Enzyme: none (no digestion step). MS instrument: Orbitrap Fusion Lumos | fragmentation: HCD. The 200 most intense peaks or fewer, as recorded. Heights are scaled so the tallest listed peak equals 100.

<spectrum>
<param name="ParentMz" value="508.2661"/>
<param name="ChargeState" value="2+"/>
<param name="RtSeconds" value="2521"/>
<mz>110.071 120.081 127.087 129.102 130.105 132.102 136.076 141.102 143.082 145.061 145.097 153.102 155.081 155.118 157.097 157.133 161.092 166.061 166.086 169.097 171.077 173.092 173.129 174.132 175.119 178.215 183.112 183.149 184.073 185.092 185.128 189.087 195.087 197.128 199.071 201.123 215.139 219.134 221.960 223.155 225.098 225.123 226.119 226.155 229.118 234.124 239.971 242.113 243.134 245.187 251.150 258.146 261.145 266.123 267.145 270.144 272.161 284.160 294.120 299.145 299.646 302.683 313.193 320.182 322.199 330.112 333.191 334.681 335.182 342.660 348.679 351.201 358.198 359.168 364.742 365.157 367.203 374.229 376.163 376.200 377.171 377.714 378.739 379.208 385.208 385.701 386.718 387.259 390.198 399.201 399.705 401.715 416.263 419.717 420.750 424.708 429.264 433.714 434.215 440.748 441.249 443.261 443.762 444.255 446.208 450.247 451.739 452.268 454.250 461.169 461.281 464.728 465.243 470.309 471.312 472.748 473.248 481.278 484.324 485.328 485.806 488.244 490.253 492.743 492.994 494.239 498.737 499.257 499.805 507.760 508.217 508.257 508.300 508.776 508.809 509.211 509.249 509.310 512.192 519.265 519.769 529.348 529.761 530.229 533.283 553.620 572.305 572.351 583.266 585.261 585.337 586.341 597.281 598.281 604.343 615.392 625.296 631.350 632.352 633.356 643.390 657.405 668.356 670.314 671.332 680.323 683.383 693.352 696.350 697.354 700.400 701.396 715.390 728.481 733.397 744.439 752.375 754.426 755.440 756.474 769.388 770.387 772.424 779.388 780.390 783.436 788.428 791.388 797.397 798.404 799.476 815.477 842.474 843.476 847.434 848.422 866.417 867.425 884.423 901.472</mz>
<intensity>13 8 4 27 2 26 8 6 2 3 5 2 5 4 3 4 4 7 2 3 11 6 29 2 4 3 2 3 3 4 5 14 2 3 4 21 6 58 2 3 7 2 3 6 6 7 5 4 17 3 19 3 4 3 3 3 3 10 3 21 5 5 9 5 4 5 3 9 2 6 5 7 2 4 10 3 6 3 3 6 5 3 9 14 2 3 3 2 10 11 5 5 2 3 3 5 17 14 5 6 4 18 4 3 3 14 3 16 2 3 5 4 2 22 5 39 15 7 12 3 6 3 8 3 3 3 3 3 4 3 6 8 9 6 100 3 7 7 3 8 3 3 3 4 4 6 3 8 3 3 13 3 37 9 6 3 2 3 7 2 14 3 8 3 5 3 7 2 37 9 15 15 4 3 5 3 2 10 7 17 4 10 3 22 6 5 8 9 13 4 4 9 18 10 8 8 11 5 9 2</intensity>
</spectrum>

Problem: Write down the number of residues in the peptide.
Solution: Its length is 9 residues.

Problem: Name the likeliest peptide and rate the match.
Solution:
  IHQAM[Oxidation]VTSL (99%)

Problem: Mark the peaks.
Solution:
mz,ion
110.071,imm. H
132.102,y1
201.123,y2-H2O
219.134,y2
223.155,a2
251.150,b2
299.145,b5++
299.646,b5++ M+1
320.182,y3
348.679,b6++
379.208,b3
390.198,b7-H2O++
399.201,b7++
399.705,b7++ M+1
433.714,b8-H2O++
434.215,b8-H2O++ M+1
446.208,int. QAM[Oxidation]V
450.247,b4
499.257,prec-H2O++
533.283,b5-CH4SO
597.281,b5
598.281,b5 M+1
632.352,b6-CH4SO
633.356,b6-CH4SO M+1
668.356,a6
696.350,b6
697.354,b6 M+1
733.397,b7-CH4SO
779.388,b7-H2O
780.390,b7-H2O M+1
797.397,b7
798.404,b7 M+1
866.417,b8-H2O
867.425,b8-H2O M+1
884.423,b8

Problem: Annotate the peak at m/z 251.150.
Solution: The ion b2 gives the peak at m/z 251.150; it corresponds to the first 2 residues (IH), charge 1+.

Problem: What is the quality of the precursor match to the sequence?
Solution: Since the calculated m/z is 508.2657, the error works out to +0.8 ppm.

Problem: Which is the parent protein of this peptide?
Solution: Kinesin-like protein KIF2A (KIF2A, O00139), residues 24 to 32.

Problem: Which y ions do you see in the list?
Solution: y1, y2 and y3.